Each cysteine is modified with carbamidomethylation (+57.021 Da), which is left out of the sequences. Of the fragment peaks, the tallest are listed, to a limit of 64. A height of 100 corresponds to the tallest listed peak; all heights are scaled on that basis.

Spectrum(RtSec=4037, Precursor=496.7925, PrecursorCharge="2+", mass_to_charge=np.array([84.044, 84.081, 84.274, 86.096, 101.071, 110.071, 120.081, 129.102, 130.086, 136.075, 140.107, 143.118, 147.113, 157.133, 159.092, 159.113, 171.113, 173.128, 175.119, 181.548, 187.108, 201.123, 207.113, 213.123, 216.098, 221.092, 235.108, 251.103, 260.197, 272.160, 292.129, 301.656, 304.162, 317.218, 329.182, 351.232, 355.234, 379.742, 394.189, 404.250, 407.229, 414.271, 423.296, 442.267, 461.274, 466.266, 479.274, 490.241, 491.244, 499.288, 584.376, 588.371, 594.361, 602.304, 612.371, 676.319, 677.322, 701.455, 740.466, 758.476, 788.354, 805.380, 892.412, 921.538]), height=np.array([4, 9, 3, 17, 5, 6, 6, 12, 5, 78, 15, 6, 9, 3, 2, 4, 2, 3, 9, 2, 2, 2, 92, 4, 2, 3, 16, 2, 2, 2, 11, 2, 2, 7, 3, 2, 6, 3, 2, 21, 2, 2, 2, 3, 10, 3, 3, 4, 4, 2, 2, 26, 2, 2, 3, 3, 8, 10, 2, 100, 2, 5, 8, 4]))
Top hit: AYGLK[Propionyl]SGLK
Conf.: 90%
Mods: propionylation on K5; Formula: C46H77N11O13; Mass error: +0.2 ppm; Explained intensity: 77%; Protein match: X-ray repair cross-complementing protein 6 (XRCC6, P12956); Residues: 587-595; Organism: Homo sapiens; Order not shown by the fragments: none
Interpreted peaks:
y1+	147.113
y2+	260.197
y3+	317.218
y4+	404.250
y5+	588.371
y6+	701.455
y6++	351.232
y7+	758.476
y7++	379.742
y8+	921.538
y8++	461.274
b2+	235.108
b3+	292.129
y1-H2O+	129.102
y1-NH3+	130.086
y7-H2O+	740.466
a2+	207.113
internal GL-CO	143.118
internal GL	171.113
internal YG	221.092
internal K[Propionyl]S	272.160
internal K[Propionyl]SG	329.182
internal GLK[Propionyl]	355.234
internal GLK[Propionyl]S	442.267
imm. K-NH3	84.081
imm. L/I	86.096
imm. Y	136.075

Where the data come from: The study's record names Escherichia coli and Homo sapiens. Experimental condition: strain: A549; material: cells; treatment: no fixation; dose: 1 mM labeling reagent; time: 30 min labeling; medium: Ham's F-12K with 10% FBS. The proteins underwent trypsin digestion. Spectra from Orbitrap Eclipse, fragmentation method HCD.